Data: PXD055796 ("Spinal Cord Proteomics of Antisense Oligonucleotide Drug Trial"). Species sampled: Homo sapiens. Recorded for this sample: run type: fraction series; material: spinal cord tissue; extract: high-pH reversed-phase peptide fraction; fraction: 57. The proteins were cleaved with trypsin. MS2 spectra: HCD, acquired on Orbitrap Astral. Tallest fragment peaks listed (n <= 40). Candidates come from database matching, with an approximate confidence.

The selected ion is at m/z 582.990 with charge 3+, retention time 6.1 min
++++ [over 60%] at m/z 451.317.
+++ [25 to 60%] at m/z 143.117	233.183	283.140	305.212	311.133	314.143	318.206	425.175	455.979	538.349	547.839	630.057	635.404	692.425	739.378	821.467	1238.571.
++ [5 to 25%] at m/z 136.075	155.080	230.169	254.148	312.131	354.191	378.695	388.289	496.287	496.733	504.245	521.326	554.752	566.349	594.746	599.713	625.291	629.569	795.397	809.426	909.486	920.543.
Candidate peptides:
  EAGAGGLSIAVEGPSK[TMTpro] - 90%
Modified residues: a TMTpro tag on K16
Theoretical neutral mass: 1745.9484 Da
Share of listed intensity explained: 48%
Bonds covered: 7 of 15
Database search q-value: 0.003
Annotated peaks: 451.317 [y1], 538.349 [y2], 635.404 [y3], 318.206 [y3^2+], 692.425 [y4], 821.467 [y5], 920.543 [y6], 496.287 [y7^2+], 521.326 [y2-17], 311.133 [b4-18], 425.175 [b6-18], 625.291 [b8-18], 809.426 [b10-18], 155.080 [int GP], 305.212 [intact tag]